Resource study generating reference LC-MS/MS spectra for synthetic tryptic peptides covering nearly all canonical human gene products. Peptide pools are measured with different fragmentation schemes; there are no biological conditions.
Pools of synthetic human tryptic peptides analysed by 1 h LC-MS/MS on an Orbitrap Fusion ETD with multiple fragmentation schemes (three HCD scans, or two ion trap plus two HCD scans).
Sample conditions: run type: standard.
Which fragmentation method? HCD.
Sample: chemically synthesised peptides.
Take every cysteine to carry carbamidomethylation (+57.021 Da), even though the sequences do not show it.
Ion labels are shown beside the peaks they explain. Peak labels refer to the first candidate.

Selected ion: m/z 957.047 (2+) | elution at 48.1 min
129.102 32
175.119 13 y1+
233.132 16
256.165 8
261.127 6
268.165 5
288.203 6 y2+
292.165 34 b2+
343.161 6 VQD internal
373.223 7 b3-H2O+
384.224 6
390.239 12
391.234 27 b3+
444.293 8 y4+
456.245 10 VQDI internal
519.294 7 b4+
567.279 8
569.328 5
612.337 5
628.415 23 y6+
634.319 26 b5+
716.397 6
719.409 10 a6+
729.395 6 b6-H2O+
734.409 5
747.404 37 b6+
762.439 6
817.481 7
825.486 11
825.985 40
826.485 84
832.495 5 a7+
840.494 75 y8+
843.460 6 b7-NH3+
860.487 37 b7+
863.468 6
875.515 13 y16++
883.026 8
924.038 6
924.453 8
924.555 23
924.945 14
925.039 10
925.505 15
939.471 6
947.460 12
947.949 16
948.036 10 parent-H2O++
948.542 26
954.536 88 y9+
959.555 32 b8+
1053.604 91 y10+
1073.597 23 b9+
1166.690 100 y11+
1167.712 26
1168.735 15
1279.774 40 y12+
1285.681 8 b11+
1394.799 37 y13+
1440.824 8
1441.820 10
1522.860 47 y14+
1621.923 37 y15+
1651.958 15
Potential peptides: {"YKVQDIIVNPDALGVLR": "almost certain"}
Modifications: none
Molecular formula: C87H145N23O25
Calculated monoisotopic mass: 1912.0782 Da
Matched intensity: 64%
Bonds covered: 13 of 16
Order not shown by the fragments: P10-D11, A12-L13, G14-V15